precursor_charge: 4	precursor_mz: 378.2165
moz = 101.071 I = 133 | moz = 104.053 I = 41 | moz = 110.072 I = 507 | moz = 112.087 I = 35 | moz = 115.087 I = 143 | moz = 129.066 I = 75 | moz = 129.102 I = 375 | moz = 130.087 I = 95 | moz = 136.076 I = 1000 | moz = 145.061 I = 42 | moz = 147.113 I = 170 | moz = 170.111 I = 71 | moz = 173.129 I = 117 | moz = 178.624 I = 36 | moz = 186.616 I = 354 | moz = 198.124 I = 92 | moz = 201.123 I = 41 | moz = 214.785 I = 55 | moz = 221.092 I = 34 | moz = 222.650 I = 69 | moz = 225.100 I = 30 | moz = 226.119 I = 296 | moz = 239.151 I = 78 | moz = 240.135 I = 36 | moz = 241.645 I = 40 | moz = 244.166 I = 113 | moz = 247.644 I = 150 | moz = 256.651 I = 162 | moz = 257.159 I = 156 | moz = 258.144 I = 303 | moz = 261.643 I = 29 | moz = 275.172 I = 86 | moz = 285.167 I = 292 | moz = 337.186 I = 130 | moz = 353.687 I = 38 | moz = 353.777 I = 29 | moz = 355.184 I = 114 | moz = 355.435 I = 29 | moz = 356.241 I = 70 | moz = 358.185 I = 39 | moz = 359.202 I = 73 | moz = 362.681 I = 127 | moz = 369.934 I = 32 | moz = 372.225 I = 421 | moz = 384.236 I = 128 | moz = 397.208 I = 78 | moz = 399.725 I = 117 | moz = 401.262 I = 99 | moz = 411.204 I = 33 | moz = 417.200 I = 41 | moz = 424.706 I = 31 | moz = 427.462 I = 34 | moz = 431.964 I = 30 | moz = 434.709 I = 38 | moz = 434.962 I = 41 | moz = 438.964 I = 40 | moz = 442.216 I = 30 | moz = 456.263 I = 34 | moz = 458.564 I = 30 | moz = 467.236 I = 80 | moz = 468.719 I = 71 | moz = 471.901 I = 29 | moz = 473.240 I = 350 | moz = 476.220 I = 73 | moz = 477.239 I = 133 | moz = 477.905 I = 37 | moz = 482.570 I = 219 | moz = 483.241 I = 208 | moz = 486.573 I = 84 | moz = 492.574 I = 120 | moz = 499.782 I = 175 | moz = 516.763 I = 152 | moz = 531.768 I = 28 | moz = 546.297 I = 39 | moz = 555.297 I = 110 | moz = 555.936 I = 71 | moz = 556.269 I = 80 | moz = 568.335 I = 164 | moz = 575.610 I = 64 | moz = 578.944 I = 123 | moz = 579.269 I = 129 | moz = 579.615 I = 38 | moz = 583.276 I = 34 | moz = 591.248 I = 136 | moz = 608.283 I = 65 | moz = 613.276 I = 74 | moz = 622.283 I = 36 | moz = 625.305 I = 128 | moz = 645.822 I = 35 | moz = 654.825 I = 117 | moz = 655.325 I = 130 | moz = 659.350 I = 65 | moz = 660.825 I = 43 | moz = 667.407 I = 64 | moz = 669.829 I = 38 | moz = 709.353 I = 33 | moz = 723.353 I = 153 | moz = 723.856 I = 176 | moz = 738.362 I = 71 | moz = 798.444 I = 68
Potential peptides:
  RQVQSLMVHQRK [confident, 98%]
Modifications: none
Theoretical neutral mass: 1508.8358 Da
Precursor mass error: +0.7 ppm
Share of listed intensity explained: 26%
Backbone bonds with an ion: 8 of 11
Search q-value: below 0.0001
Taxon: Mus musculus
Observed mass: 1508.837 Da
What each peak is:
| m/z | ion |
|---|---|
| 110.072 | immonium H |
| 129.102 | y1-H2O |
| 285.167 | b2 |
| 499.782 | y8++ |
| 147.113 | y1 |
| 568.335 | y4 |
| 256.651 | b4++ |
| 247.644 | b4-H2O++ |
| 101.071 | immonium Q |
| 384.236 | b3 |
| 399.725 | y6++ |
| 555.297 | y9-NH3++ |
| 130.087 | y1-NH3 |
| 356.241 | a3 |
| 798.444 | y6 |
| 667.407 | y5 |
| 104.053 | immonium M |
| 112.087 | immonium R-NH3 |
| 456.263 | y7++ |

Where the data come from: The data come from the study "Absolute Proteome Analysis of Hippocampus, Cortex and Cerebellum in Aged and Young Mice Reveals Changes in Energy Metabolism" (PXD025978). Organism(s): Mus musculus. The sample: strain: C57BL/10J; extract: SDS lysate, MED FASP LysC and trypsin digest. Digestion was done with trypsin. Fragment spectra were generated by HCD and measured on Q Exactive HF.